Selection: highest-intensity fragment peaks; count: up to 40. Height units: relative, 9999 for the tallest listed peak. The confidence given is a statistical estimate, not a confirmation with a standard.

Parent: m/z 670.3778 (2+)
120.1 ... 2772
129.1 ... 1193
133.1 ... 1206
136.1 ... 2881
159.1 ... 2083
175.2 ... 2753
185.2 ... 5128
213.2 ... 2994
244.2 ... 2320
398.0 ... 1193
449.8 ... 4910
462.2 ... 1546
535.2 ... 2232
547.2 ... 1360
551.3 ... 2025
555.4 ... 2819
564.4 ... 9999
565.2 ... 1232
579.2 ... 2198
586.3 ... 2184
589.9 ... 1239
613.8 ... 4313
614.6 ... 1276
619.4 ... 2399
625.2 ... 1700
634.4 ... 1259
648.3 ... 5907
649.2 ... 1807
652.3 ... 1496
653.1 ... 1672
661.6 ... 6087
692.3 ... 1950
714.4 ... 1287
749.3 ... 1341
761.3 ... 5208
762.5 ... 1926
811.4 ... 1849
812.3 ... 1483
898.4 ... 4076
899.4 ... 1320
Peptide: LVNDHLLNFVR (prob. 99%)
Mods: none
Calculated mass: 1338.7408 Da
Bond coverage: 7 of 10
Taxon: Mus musculus
Measured neutral mass: 1338.741 Da
Residues whose order the peaks leave open: N3-D4, N8-V10
Labelled peaks: imm F = 120.1, y1 = 175.2, a2 = 185.2, b2 = 213.2, y7^2 = 449.8, y4 = 535.2, a5 = 551.3, y9^2 = 564.4, b5 = 579.2, y10^2 = 613.8, y5 = 648.3, y5 isotope = 649.2, parent-18^2 = 661.6, b6 = 692.3, y6 = 761.3, y6 isotope = 762.5, y7 = 898.4, y7 isotope = 899.4

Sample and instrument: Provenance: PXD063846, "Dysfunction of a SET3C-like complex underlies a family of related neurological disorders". The sample is from Mus musculus. Recorded for this sample: material: cells; treatment: bait: wild-type EGFP-ANKRD11. Proteolysis: trypsin. The data were collected using HCD fragmentation. Fragments were measured at unit resolution, so match them within 0.5 m/z.